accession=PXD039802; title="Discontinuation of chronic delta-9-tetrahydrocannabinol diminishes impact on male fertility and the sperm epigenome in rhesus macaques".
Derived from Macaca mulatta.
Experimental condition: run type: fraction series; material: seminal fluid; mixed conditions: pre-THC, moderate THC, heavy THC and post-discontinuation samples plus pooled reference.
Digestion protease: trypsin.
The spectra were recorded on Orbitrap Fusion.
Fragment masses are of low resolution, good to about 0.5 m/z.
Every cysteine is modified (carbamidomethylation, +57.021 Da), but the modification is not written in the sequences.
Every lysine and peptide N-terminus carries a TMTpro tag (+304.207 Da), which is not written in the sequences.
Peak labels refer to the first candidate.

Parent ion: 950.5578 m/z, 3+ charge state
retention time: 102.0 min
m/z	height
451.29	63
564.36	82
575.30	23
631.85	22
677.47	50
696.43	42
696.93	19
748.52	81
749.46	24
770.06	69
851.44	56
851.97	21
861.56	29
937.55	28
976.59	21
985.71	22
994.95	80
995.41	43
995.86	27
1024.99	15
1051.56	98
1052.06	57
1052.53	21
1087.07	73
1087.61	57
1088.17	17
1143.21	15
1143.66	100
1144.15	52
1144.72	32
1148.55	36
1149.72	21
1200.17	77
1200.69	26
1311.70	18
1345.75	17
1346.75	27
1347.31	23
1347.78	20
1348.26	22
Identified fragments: 1143.66 b15^2+; 1051.56 b13^2+; 564.36 y2; 748.52 y4; 994.95 b12^2+; 1200.17 b16^2+; 1087.07 b14^2+; 770.06 b8^2+; 451.29 y1; 677.47 y3; 696.43 b7^2+; 1148.55 y8; 861.56 y5; 937.55 b11^2+; 749.46 y4 isotope; 575.30 b5^2+ or y8^2+; 631.85 b6^2+; 976.59 y6; 851.97 b9^2+; 1311.70 y9
ID: KNQGILEFYGDDIALLK 99%
Precursor error: -0.2 ppm
Explained intensity: 64%